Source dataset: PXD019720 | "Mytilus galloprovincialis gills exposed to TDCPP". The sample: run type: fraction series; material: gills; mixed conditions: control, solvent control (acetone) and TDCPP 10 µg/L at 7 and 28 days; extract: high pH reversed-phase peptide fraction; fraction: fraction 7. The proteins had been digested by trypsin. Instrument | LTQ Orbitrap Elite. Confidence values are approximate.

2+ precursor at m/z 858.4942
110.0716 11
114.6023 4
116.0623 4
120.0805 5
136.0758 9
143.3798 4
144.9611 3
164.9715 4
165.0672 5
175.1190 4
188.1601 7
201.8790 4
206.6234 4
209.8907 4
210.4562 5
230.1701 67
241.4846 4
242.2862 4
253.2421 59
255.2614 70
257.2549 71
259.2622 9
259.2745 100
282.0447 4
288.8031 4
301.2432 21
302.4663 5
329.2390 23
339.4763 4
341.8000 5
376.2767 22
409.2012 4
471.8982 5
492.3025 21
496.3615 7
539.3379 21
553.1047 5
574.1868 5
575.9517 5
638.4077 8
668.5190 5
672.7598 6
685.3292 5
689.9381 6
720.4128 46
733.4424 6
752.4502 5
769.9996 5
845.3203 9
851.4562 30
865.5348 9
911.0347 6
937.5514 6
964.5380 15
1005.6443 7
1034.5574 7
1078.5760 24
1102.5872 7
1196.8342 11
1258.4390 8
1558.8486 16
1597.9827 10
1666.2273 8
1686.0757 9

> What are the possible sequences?
(+229.16)-VYLDMLNVYK(+229.16) (prob. 99%)

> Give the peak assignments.
230.1701 [intact tag], 720.4128 [b4], 851.4562 [b5], 1078.5760 [b7], 329.2390 [b1], 376.2767 [y1], 492.3025 [b2], 539.3379 [y2], 301.2432 [a1], 964.5380 [b6], 865.5348 [y5], 136.0758 [Y immonium], 638.4077 [y3], 752.4502 [y4]

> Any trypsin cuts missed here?
None were missed.

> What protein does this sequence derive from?
Exportin-1 (MGAL_10B000460, A0A8B6D588), residues 716 to 725.